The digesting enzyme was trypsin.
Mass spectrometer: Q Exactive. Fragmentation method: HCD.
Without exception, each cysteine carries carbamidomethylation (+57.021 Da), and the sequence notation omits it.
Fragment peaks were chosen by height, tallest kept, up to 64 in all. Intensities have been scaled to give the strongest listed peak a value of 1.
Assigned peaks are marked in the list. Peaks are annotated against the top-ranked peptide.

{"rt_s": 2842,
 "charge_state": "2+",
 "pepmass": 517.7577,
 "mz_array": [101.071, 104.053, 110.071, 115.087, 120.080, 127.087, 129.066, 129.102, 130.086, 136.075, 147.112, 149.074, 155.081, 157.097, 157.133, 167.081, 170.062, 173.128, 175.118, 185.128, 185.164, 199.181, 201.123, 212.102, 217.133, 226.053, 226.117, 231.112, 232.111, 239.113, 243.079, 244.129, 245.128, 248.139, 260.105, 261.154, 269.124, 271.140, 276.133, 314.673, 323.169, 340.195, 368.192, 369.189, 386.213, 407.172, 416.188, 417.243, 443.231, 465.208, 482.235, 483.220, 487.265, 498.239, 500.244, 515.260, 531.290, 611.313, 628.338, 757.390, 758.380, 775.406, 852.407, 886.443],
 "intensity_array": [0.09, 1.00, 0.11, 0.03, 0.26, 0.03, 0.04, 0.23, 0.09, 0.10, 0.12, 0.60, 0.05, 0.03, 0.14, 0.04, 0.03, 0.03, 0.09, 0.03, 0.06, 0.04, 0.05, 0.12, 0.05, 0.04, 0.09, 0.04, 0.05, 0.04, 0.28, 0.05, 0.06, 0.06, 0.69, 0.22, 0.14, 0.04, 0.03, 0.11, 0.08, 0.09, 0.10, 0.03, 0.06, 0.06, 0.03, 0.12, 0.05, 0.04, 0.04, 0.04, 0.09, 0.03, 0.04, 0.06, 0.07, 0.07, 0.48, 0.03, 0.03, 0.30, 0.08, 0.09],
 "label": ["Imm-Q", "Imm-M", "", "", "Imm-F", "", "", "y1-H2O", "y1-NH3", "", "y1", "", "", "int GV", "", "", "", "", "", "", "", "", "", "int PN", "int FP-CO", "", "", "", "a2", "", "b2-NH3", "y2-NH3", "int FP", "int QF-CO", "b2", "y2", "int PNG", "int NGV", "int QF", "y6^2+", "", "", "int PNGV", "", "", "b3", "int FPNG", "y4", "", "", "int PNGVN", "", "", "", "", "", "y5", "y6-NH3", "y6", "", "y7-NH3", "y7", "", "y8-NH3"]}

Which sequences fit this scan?
MQFPNGVNK [secure, 99%]

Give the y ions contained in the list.
y1, y2, y4, y5, y6 and y7.

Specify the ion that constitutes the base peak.
The ion Imm-M gives the peak at m/z 104.053; it corresponds to the immonium ion of methionine.